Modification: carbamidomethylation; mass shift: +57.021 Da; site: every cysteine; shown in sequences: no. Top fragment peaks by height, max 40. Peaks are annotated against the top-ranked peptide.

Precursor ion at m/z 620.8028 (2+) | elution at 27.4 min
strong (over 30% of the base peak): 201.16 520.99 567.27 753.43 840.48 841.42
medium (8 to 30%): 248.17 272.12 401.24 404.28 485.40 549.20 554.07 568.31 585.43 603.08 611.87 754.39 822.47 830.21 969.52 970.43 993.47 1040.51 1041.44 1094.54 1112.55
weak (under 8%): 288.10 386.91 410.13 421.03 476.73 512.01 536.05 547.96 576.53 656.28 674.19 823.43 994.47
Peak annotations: {"201.16": "b2", "248.17": "y2", "272.12": "b3", "401.24": "b4", "404.28": "y3", "421.03": "y6(2+)", "485.40": "y7(2+)", "512.01": "y8-H2O(2+)", "520.99": "y8(2+)", "547.96": "b9(2+)", "567.27": "y4", "568.31": "y4 isotope", "576.53": "y9-H2O(2+)", "585.43": "y9(2+)", "611.87": "p-H2O(2+)", "656.28": "b6-H2O", "674.19": "b6", "753.43": "y5", "754.39": "y5 isotope", "822.47": "y6-H2O", "840.48": "y6", "841.42": "y6 isotope", "969.52": "y7", "970.43": "y7 isotope", "993.47": "b8", "994.47": "b8 isotope", "1040.51": "y8", "1041.44": "y8 isotope", "1094.54": "b9"}
Candidate: AEAESWYRTK
How sure: secure, 99%
PTMs: none | Formula: C55H81N15O18 | Monoisotopic mass: 1239.5884 Da | Intensity explained: 88% | Bonds covered: 9 of 9 | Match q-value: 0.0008 | Measured neutral mass: 1239.591 Da

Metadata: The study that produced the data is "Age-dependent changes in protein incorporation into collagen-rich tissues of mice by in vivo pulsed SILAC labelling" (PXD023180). This one is from Mus musculus. Experimental condition: treatment: pulsed SILAC heavy lysine diet. Digestion: trypsin. Fragmentation | CID. The fragment scans are low resolution (about ±0.5 m/z).